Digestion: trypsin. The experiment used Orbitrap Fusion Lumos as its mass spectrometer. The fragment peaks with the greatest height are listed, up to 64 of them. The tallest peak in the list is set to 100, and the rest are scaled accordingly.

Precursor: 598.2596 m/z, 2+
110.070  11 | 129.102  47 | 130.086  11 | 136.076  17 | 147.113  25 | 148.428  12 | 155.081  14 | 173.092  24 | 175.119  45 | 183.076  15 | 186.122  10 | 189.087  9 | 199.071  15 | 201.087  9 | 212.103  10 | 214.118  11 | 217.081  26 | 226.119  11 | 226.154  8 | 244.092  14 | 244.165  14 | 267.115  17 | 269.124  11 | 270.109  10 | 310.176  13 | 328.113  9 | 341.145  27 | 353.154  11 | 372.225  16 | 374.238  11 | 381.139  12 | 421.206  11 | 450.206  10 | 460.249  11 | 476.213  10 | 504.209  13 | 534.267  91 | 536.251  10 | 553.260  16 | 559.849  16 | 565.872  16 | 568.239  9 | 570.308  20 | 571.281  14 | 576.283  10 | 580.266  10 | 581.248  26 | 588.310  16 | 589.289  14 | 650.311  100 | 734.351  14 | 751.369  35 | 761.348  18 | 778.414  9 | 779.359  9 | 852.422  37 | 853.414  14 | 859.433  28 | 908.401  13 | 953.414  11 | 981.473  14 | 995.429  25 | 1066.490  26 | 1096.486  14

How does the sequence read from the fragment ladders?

The precursor is at m/z 598.2596, its charge is 2+, and its neutral mass is 1194.505 Da.

From a start of water plus a proton (19.018), the y ions read from the C-terminal end:
y1 147.113: +128.095 = K
y2 310.176: +163.063 = Y
y4 553.260: +243.084 = a mass that would fit D + Q, or E + N, or G + W
y5 650.311: +97.051 = P
y6 779.359: +129.048 = E
y7 908.401: +129.042 = E
y8 995.429: +87.028 = S
From the last y ion up to MH+: 200.08 = a mass that would fit A + E

These steps get as far as (200.08 Da)SEEP(243.084 Da)YK, leaving the gaps open.

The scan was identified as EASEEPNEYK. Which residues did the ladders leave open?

200.08 = EA (calculated 200.080)
243.084 = NE (calculated 243.086)
Its calculated mass is 1194.504 Da, and the precursor gives 1194.505.

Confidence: high
Fragment ions:
* 147.113 = y1
* 310.176 = y2
* 553.260 = y4
* 650.311 = y5
* 779.359 = y6
* 908.401 = y7
* 995.429 = y8
* 201.087 = b2
* 129.102 = y1-H2O
* 130.086 = y1-NH3
* 421.206 = y3-H2O
* 761.348 = y6-H2O
* 183.076 = b2-H2O
* 270.109 = b3-H2O
* 173.092 = a2
* 341.145 = internal EPN
* 504.209 = internal PNEY
* 136.076 = immonium Y